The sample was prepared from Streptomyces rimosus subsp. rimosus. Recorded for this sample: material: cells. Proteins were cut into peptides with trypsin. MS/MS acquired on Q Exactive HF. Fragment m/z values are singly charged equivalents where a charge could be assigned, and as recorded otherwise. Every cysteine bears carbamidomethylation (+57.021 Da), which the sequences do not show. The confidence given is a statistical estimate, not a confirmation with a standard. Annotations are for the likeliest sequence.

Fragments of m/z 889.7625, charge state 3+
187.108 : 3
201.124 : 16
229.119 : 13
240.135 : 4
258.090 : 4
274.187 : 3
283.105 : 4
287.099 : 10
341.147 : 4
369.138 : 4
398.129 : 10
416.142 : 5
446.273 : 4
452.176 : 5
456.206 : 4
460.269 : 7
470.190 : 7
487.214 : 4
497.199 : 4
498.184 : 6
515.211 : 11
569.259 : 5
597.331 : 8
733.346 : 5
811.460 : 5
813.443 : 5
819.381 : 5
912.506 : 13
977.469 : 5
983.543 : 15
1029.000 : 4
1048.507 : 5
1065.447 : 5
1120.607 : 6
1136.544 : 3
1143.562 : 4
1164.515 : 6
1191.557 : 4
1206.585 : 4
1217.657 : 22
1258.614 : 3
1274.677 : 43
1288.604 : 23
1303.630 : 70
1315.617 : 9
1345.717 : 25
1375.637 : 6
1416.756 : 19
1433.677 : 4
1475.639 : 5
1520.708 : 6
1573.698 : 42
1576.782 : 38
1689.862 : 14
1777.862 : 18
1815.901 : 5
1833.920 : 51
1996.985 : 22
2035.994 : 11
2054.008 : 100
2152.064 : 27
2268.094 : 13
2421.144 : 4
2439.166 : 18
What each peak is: 274.187: y2; 460.269: y3; 597.331: y4; 811.460: y6; 912.506: y7; 983.543: y8; 1120.607: y9; 1217.657: y10; 1274.677: y11; 1345.717: y12; 1416.756: y13; 1576.782: y14; 1689.862: y15; 1833.920: y17; 1996.985: y18; 2054.008: y19; 2268.094: y21; 2439.166: y23; 229.119: b2; 515.211: b5; 1815.901: y17-H2O; 2035.994: y19-H2O; 2421.144: y23-H2O; 497.199: b5-H2O; 498.184: b5-NH3; 201.124: a2; 487.214: a5; 287.099: int GND; 416.142: int EGND
First choice: VEGNDVGYGSICAAGPHATTLHWVR
Estimated confidence: 99%
Chemical formula: C116H175N35O36S
Source protein: Xaa-Pro aminopeptidase (pepPI, A0ABY3Z1R9)
Protein positions: 266-290
Stretches of unproven order: V1-E2, G3-N4, G9-S10, T20-L21, V24-R25